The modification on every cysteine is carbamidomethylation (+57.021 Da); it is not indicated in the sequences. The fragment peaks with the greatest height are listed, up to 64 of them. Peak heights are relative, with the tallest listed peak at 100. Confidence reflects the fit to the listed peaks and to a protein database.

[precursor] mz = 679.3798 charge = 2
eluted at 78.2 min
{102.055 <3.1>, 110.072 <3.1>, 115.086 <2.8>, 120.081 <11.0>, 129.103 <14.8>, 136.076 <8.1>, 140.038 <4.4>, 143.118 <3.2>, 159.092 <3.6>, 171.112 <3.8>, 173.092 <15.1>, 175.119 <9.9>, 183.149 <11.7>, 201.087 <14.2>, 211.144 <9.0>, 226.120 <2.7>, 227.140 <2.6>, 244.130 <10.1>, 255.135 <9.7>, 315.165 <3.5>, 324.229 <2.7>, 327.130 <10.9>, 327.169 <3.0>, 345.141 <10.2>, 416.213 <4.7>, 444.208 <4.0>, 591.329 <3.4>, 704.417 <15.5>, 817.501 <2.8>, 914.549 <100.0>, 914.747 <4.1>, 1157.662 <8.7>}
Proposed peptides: {"AESGVPIIMLTAR": "75%", "AESGVPILMLTAR": "25%"}
Fragment ions (first sequence): [(102.055, "immonium E"), (173.092, "a2"), (175.119, "y1"), (183.149, "PI-CO internal"), (201.087, "b2"), (211.144, "PI internal"), (226.120, "SGV-H2O internal"), (244.130, "SGV internal"), (324.229, "PII internal"), (327.130, "b4-H2O"), (345.141, "b4"), (416.213, "a5"), (444.208, "b5"), (591.329, "y5"), (704.417, "y6"), (817.501, "y7"), (914.549, "y8"), (1157.662, "y11")]

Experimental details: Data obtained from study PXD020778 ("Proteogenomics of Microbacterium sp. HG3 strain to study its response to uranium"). Sample origin: Microbacterium sp. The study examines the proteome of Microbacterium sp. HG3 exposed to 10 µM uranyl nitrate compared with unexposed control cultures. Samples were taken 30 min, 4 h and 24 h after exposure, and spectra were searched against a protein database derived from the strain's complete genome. Recorded for this sample: strain: HG3. Peptides were generated by digestion with trypsin. Measurements were performed with Q Exactive HF as the instrument.